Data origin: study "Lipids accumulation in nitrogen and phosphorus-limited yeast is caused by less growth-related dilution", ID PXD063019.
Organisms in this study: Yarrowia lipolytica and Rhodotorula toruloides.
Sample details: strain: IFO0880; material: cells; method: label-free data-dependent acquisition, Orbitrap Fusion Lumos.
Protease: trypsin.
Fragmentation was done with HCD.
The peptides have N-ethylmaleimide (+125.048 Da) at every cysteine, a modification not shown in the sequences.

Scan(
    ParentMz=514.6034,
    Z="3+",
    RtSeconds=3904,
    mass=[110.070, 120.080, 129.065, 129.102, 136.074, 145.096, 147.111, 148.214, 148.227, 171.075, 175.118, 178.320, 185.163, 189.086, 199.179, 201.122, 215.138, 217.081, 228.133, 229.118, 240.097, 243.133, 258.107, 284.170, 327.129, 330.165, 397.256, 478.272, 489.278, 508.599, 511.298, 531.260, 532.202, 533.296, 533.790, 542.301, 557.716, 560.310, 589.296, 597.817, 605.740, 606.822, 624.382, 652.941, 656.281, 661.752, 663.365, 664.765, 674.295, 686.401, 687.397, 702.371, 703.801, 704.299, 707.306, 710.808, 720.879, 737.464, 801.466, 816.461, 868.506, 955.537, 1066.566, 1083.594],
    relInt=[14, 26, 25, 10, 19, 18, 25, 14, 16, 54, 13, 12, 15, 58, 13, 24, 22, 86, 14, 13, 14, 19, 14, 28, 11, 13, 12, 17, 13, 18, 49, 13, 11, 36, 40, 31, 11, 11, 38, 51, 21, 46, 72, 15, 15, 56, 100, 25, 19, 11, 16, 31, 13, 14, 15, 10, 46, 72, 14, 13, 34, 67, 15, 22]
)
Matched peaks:
- immonium H, 110.070
- y1-H2O, 129.102
- y1, 147.111
- a2, 189.086
- int. DL-CO, 201.122
- int. LE-CO, 215.138
- b2, 217.081
- int. LN, 228.133
- int. DL, 229.118
- int. EQ-H2O, 240.097
- int. LE, 243.133
- int. EQ, 258.107
- y2, 284.170
- b3, 330.165
- y3, 397.256
- y8++, 478.272
- prec-H2O+++, 508.599
- y4, 511.298
- y9-H2O++, 533.296
- y9-NH3++, 533.790
- y9++, 542.301
- y10-H2O++, 597.817
- y10++, 606.822
- y5, 624.382
- b6-H2O, 656.281
- y11++, 663.365
- b6, 674.295
- y12++, 720.879
- y6, 737.464
- y7, 868.506
- y8, 955.537
- y9-NH3, 1066.566
- y9, 1083.594
Putative peptide: TDLEQSMLLNLHK (confidence 99%)
Modified residues: none
Molecular formula: C66H112N18O22S
Calculated monoisotopic mass: 1540.7919 Da